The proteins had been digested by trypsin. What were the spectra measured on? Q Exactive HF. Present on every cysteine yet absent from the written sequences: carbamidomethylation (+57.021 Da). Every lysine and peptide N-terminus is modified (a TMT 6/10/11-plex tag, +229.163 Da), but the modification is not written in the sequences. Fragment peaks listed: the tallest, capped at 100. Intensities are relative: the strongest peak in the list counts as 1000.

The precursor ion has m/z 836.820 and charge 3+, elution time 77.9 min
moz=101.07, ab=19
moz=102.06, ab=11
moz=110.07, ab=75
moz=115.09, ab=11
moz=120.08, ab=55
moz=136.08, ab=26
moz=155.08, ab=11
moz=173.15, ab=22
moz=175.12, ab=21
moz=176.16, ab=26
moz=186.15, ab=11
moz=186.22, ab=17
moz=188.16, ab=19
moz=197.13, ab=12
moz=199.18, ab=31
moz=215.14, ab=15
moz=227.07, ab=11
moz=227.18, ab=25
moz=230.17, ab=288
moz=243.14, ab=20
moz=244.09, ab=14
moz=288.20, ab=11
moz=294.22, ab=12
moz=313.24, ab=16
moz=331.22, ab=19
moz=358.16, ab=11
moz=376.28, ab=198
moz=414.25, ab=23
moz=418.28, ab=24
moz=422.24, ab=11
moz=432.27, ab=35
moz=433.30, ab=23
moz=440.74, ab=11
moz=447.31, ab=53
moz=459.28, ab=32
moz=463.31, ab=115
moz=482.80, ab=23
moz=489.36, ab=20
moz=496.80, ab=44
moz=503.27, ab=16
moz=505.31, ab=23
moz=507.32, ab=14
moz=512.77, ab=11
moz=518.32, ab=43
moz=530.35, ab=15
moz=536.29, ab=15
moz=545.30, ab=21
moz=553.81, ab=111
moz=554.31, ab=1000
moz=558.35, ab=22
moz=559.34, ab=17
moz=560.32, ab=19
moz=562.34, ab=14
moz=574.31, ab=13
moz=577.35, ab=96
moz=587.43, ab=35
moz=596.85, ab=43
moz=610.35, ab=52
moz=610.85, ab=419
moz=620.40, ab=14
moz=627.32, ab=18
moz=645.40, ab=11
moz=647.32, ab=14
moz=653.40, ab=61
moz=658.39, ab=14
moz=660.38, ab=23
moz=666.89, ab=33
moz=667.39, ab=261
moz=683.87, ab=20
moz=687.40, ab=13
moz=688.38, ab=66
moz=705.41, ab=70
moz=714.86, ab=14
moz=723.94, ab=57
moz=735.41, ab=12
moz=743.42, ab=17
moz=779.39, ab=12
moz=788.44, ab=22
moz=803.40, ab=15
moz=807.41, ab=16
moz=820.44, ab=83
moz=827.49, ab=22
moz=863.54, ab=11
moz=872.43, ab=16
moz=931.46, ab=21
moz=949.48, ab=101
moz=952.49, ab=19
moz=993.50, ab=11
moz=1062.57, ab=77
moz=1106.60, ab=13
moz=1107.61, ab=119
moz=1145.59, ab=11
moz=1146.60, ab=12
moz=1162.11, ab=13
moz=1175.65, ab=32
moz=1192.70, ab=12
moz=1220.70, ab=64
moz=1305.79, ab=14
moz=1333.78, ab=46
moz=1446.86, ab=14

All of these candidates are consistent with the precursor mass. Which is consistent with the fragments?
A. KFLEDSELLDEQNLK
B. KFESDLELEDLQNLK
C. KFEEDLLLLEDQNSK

Option C, KFEEDLLLLEDQNSK. For the b and y ions, the match counts are 4 for A, 6 for B and 21 for C.

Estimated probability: 90%
What each peak is: Q immonium (101.07) | E immonium (102.06) | F immonium (120.08) | int(LL-CO) (199.18) | int(LE-CO) (215.14) | int(LL) (227.18) | tag ion (230.17) | int(LE) (243.14) | int(DQ) (244.09) | b(1)^2+ (294.22) | int(EDL) (358.16) | y(1) (376.28) | b(3)^2+ (432.27) | y(2) (463.31) | b(4)^2+ (496.80) | b(5)-H2O^2+ (545.30) | b(5)^2+ (554.31) | y(3)-H2O (559.34) | y(3)-NH3 (560.32) | y(3) (577.35) | b(1) (587.43) | b(6)^2+ (610.85) | b(7)-H2O^2+ (658.39) | b(7)^2+ (667.39) | y(4)-H2O (687.40) | y(4)-NH3 (688.38) | y(4) (705.41) | b(8)^2+ (723.94) | y(5)-NH3 (803.40) | y(5) (820.44) | b(3) (863.54) | y(6)-H2O (931.46) | y(6) (949.48) | y(14)-H2O^2+ (952.49) | y(7) (1062.57) | b(5) (1107.61) | y(8) (1175.65) | a(6) (1192.70) | b(6) (1220.70) | a(7) (1305.79) | b(7) (1333.78) | b(8) (1446.86)